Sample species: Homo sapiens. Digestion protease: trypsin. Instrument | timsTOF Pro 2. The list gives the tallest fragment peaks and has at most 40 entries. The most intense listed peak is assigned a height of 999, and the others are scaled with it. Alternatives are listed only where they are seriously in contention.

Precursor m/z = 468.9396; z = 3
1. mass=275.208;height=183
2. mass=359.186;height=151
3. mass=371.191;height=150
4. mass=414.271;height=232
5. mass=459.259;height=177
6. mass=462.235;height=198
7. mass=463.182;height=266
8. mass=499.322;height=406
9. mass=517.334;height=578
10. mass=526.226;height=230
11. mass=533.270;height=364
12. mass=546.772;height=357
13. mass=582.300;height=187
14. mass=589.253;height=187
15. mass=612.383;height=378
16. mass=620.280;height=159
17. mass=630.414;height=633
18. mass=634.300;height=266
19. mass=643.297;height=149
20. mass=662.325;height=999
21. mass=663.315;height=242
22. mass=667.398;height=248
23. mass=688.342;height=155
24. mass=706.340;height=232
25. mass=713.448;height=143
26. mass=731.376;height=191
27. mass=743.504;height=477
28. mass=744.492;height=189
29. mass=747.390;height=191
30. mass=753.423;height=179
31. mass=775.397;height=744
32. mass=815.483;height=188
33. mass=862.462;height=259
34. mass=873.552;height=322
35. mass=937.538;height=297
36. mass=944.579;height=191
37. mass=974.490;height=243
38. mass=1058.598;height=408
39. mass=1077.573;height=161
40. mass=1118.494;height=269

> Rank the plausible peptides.
AKFDAELLEIKK [secure, 99%]

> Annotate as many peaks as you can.
ion	m/z
b6	662.325
b7	775.397
y5	630.414
y4	517.334
y6	743.504
y9	1058.598
y4-H2O	499.322
b5	533.270
internal-FDAE	463.182
y11^2	667.398
b4	462.235
y2	275.208

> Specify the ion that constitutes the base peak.
Ion b6 is the peak at m/z 662.325: the first 6 residues (AKFDAE), charge 1+.

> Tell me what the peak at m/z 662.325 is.
The signal at m/z 662.325 corresponds to b6, namely the first 6 residues (AKFDAE), charge 1+.